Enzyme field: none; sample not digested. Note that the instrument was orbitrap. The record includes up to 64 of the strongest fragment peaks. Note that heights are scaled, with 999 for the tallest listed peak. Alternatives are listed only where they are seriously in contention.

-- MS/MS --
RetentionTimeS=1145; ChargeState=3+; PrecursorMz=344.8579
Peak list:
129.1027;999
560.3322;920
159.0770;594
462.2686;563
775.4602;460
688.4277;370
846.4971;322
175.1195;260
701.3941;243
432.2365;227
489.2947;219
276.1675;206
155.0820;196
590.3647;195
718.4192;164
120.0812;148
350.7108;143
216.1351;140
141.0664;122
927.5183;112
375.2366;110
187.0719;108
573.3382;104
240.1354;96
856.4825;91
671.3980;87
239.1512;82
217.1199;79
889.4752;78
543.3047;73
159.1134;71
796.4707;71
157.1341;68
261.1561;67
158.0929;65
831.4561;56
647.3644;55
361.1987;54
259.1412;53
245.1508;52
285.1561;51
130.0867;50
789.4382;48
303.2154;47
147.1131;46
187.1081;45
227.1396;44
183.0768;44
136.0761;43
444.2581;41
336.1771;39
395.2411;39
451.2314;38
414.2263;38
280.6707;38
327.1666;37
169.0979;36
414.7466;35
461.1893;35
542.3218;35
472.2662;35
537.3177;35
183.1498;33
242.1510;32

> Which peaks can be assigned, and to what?
y1-H2O 129.10, y1-NH3 130.09, y1 147.11, a2 159.08, b2 187.07, y3 2+ 245.15, y4 2+ 280.67, y2 303.22, int(AWR) 414.23, y7-H2O 2+ 414.75, y3-NH3 472.27, y3 489.29, y4-H2O 542.32, y4-NH3 543.30, y4 560.33, y5-NH3 671.40, y5 688.43, y6 775.46, y7 846.50

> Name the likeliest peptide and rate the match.
DAASKAWRK - 99%

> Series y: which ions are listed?
y1, y2, y3, y4, y5, y6 and y7.